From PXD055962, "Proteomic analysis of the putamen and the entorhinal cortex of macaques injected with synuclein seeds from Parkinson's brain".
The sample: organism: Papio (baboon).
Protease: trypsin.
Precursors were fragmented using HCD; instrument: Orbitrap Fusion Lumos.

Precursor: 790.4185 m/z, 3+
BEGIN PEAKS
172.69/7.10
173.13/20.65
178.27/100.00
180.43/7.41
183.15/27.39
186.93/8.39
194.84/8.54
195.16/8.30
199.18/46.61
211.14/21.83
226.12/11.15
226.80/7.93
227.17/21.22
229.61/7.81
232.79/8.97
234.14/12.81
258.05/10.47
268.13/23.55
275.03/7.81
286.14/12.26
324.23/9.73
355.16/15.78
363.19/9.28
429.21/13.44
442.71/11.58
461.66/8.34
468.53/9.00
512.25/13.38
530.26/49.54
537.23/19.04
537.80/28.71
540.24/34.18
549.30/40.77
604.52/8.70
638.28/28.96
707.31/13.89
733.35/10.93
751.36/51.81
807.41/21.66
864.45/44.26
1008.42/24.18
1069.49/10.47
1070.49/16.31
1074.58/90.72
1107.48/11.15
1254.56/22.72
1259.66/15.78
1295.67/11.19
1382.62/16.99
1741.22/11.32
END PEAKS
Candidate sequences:
* IIPSTPFPQEGQPLILTC(pam)ESK [0.90]
Modifications: propionamide on C18 | Precursor mass error: -0.5 ppm | Matched intensity: 59% | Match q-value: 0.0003 | Precursor neutral mass: 2368.234 Da | Order taken from the database: S4-F7, P8-E10, G11-Q12, P13-L14, S20-K21
Assigned peaks:
183.15 → int. IP-CO
199.18 → a_2
211.14 → int. IP
226.12 → int. PQ
227.17 → b_2
234.14 → y_2
268.13 → int. PST-H2O
286.14 → int. PST
324.23 → b_3
355.16 → int. PQE
363.19 → y_3
530.26 → int. PSTPF
537.23 → y_4
537.80 → y_9 2+
540.24 → int. PQEGQ
638.28 → y_5
733.35 → y_6-H2O
751.36 → y_6
807.41 → y_14 2+
864.45 → y_7
1074.58 → y_9
1259.66 → y_11
1295.67 → b_12